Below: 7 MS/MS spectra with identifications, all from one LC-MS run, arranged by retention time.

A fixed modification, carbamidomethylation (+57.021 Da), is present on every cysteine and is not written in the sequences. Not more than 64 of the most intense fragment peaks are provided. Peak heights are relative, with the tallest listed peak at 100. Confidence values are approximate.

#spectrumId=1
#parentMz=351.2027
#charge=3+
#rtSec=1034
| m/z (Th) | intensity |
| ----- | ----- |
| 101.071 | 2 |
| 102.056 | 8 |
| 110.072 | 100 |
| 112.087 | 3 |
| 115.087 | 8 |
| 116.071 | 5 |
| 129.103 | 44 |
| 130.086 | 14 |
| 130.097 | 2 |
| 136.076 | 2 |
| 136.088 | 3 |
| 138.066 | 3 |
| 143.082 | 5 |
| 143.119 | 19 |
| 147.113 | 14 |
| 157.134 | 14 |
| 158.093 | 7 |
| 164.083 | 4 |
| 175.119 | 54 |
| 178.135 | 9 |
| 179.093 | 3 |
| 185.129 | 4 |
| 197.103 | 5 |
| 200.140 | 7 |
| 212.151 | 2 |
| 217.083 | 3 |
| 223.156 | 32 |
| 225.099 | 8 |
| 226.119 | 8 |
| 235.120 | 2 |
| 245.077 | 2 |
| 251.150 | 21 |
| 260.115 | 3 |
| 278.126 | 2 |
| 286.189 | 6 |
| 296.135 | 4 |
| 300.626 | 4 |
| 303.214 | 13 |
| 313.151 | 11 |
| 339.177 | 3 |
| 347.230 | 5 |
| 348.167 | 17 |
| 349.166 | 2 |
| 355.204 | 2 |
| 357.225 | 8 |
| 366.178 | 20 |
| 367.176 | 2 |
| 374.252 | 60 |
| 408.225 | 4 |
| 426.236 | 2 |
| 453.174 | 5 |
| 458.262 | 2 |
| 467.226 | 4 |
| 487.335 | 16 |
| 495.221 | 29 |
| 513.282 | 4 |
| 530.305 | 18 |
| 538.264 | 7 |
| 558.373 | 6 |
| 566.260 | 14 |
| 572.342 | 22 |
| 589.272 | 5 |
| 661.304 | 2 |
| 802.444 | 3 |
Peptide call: LAASHPQSIK
Match confidence: almost certain
Precursor error: +3.9 ppm
Annotated peaks: 101.071 imm. Q, 110.072 imm. H, 129.103 y1-H2O, 130.086 y1-NH3, 147.113 y1, 157.134 a2, 185.129 b2, 278.126 int(ASH-H2O), 296.135 int(ASH), 313.151 int(PQS), 347.230 y3, 355.204 y6++, 367.176 int(AASH), 426.236 int(PQSI), 458.262 y4-NH3, 572.342 y5
Further peaks fit a co-eluting peptide: HIDEAIAKR [z=3] - 175.119 y1, 251.150 b2, 303.214 y2, 366.178 b3, 374.252 y3, 487.335 y4, 495.221 b4, 558.373 y5, 566.260 b5, 802.444 y7

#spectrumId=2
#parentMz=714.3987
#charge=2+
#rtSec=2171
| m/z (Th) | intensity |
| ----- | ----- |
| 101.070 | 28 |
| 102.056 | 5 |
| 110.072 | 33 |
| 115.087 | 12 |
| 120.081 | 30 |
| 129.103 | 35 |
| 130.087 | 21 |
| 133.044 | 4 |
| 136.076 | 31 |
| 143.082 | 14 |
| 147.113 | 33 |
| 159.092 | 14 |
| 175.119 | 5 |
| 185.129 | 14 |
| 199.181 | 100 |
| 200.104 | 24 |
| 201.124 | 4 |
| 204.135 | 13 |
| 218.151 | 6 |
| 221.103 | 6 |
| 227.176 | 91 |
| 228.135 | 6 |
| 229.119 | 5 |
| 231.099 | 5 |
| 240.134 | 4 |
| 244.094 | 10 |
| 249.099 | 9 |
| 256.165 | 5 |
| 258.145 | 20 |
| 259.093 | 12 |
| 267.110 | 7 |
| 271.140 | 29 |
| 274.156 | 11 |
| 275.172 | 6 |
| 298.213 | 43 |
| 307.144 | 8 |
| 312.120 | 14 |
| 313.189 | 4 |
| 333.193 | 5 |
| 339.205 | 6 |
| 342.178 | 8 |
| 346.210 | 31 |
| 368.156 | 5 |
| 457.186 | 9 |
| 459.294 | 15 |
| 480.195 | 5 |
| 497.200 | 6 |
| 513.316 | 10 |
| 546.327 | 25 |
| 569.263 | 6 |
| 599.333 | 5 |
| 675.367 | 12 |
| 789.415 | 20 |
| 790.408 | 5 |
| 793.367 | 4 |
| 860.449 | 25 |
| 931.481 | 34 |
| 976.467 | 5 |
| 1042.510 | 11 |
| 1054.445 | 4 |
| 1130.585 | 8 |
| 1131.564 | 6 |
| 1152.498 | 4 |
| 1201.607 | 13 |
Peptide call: LLAAQAANESLAQK
Match confidence: almost certain
Precursor error: +3.4 ppm
Annotated peaks: 101.070 imm. Q, 102.056 imm. E, 115.087 int(AA-CO), 129.103 y1-H2O, 130.087 y1-NH3, 143.082 int(AA), 147.113 y1, 185.129 int(LA), 199.181 a2, 200.104 int(AQ), 201.124 int(SL), 227.176 b2, 244.094 int(NE), 256.165 int(LAA), 258.145 y2-NH3, 271.140 int(AAQ), 275.172 y2, 298.213 b3, 313.189 int(LAQ), 342.178 int(AAQA), 346.210 y3, 459.294 y4, 546.327 y5, 675.367 y6, 789.415 y7, 860.449 y8, 931.481 y9, 1130.585 y11

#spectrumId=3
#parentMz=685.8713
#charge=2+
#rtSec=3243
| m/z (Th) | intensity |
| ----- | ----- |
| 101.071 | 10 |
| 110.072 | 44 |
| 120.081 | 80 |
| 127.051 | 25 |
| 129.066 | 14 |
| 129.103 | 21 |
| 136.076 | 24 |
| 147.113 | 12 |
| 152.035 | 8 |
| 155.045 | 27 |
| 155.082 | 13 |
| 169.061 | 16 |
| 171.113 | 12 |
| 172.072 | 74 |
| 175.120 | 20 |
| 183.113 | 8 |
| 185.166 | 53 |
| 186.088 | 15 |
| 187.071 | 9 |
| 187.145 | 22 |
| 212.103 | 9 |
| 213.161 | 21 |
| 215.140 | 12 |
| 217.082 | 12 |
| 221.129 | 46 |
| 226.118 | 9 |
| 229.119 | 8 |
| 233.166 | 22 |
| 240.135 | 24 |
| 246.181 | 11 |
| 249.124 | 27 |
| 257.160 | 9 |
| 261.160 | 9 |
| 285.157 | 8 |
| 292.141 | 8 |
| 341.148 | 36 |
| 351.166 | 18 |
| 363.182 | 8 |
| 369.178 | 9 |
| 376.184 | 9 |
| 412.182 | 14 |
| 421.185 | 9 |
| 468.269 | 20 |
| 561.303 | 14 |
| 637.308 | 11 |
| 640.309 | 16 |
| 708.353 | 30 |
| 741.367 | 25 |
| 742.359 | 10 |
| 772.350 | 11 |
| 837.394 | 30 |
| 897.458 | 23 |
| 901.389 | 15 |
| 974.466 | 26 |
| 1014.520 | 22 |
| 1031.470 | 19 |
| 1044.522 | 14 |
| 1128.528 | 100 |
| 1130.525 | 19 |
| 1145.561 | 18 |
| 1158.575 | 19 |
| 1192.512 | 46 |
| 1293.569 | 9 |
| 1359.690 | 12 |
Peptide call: VLGSPNEIWEVK
Match confidence: highly likely
Precursor error: +2.8 ppm
Annotated peaks: 129.103 y1-H2O, 147.113 y1, 185.166 a2, 213.161 b2, 246.181 y2, 561.303 y4, 1014.520 y8, 1158.575 y10
Further peaks fit a co-eluting peptide: GQPGADAVTLTFGVTGDVHGR [z=3] - 175.120 y1, 186.088 b2, 468.269 y4, 741.367 y7, 897.458 y9, 1044.522 y10

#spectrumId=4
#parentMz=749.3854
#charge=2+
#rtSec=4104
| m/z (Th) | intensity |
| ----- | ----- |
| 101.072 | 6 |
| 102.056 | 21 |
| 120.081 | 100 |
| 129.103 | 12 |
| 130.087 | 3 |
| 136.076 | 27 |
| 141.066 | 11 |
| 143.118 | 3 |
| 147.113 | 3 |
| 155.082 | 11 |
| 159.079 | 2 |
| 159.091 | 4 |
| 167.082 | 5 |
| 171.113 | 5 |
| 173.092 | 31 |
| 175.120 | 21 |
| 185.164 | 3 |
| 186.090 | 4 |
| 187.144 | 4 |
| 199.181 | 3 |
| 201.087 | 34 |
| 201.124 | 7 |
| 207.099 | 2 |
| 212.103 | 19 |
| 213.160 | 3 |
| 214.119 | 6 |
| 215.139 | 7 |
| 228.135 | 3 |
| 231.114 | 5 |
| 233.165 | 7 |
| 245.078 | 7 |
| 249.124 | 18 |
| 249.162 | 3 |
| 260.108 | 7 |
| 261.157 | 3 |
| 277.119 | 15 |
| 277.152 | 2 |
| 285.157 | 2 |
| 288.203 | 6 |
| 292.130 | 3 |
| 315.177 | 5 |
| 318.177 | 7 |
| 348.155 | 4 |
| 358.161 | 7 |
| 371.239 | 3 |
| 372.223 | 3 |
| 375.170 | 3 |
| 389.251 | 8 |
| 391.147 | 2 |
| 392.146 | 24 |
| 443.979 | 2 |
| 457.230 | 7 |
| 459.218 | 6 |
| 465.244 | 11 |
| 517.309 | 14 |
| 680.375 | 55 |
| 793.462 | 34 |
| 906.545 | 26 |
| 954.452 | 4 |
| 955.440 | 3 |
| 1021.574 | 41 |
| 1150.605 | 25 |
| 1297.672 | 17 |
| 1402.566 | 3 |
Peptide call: AEFEDLLYQTIR
Match confidence: almost certain
Precursor error: +3.4 ppm
Annotated peaks: 101.072 imm. Q, 102.056 imm. E, 120.081 imm. F, 136.076 imm. Y, 173.092 a2, 175.120 y1, 187.144 int(TI-CO), 201.087 b2, 215.139 int(TI), 245.078 int(ED), 249.124 int(EF-CO), 277.119 int(EF), 288.203 y2, 292.130 int(YQ), 348.155 b3, 358.161 int(EDL), 371.239 y3-H2O, 372.223 y3-NH3, 389.251 y3, 392.146 int(FED), 517.309 y4, 680.375 y5, 793.462 y6, 906.545 y7, 1021.574 y8, 1150.605 y9, 1297.672 y10

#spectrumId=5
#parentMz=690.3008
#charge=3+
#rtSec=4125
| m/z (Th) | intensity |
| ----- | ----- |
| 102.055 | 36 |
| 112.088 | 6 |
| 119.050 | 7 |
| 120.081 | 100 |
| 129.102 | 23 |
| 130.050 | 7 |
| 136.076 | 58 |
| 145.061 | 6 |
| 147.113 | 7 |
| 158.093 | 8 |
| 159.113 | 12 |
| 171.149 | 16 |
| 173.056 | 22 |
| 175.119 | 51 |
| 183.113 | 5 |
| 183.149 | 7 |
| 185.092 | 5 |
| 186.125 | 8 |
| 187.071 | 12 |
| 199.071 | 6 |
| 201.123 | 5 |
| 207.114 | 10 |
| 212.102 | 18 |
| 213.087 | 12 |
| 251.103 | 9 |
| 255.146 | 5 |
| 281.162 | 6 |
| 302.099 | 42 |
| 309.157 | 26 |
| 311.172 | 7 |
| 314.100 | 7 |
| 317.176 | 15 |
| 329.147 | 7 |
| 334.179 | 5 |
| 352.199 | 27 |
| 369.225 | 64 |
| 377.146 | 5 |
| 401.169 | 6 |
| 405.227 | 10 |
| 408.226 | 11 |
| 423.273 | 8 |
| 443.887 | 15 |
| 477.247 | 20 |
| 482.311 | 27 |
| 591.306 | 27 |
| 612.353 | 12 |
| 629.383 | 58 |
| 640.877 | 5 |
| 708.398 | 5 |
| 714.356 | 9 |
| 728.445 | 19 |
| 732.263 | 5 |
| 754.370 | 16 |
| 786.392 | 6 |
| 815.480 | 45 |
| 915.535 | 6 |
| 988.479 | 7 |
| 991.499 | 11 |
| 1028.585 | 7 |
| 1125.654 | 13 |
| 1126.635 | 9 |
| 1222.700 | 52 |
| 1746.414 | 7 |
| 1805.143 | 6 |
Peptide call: VDNEM(ox)YTPDSFYWVMR
Match confidence: highly likely
Precursor error: +4.8 ppm
Annotated peaks: 102.055 imm. E, 112.088 imm. R-NH3, 120.081 imm. F, 136.076 imm. Y, 158.093 y1-NH3, 175.119 y1, 329.147 b3, 401.169 int(TPDS), 405.227 y3, 591.306 y4, 754.370 y5, 988.479 y7

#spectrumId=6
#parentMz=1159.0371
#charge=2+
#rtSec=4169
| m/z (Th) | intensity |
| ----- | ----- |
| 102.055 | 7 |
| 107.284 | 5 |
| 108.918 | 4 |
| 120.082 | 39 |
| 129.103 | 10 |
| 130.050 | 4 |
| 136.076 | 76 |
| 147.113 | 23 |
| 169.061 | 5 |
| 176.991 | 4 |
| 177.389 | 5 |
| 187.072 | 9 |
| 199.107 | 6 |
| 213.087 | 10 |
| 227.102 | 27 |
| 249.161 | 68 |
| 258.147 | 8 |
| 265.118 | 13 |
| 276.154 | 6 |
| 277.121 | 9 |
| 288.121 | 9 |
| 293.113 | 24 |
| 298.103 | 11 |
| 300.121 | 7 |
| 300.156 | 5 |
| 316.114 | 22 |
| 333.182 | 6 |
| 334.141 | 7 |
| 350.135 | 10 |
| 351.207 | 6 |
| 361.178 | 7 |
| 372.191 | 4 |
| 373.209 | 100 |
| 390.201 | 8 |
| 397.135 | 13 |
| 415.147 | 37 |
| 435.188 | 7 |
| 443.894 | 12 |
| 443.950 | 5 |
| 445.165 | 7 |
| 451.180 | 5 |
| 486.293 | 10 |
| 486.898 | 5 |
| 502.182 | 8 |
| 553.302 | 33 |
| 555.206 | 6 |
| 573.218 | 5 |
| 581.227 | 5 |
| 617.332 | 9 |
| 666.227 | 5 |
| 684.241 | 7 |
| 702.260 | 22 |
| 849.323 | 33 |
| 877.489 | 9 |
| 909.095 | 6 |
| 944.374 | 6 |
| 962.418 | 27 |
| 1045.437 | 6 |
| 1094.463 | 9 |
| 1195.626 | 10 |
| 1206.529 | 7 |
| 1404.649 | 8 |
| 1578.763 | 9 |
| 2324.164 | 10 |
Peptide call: LYEGEFPDSDSAEFIMLPEK
Match confidence: highly likely
Precursor error: +3.8 ppm
Annotated peaks: 102.055 imm. E, 120.082 imm. F, 129.103 y1-H2O, 136.076 imm. Y, 147.113 y1, 249.161 a2, 258.147 y2-H2O, 276.154 y2, 288.121 int(SAE), 298.103 int(EGE-H2O), 300.121 int(PDS), 316.114 int(EGE), 334.141 int(GEF), 350.135 int(YEG), 372.191 int(EFI-H2O), 373.209 y3, 390.201 int(EFI), 415.147 int(PDSD), 435.188 int(SAEF), 486.293 y4, 502.182 int(PDSDS), 573.218 int(PDSDSA), 617.332 y5, 877.489 y7, 1578.763 y14

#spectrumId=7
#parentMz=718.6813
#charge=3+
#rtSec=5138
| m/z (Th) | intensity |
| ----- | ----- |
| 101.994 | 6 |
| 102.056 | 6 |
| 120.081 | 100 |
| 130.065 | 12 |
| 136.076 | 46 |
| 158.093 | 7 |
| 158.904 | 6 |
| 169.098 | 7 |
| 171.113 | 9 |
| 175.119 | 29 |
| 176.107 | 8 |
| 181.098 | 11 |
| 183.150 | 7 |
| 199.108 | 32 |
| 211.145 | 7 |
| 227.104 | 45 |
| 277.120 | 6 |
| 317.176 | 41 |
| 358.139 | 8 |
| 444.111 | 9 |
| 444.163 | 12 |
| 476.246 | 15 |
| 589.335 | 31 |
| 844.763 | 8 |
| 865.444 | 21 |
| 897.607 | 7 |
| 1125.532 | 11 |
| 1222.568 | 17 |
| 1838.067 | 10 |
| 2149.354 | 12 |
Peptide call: FTGEWPTLPEMFEITAER
Match confidence: highly likely
Precursor error: +3.8 ppm
Annotated peaks: 102.056 imm. E, 120.081 imm. F, 158.093 y1-NH3, 171.113 int(PT-CO), 175.119 y1, 181.098 int(PT-H2O), 183.150 int(LP-CO), 199.108 int(PT), 211.145 int(LP), 227.104 int(PE), 277.120 int(FE), 476.246 y4, 589.335 y5, 865.444 y7, 1125.532 y9, 1222.568 y10

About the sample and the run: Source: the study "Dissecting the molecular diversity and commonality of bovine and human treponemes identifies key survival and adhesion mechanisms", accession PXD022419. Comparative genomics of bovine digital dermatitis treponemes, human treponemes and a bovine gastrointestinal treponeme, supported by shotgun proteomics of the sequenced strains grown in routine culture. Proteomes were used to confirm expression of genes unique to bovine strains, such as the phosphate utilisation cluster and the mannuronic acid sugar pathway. Conditions of this sample: material: cell pellet. The proteins underwent trypsin digestion. Instrument = Q Exactive.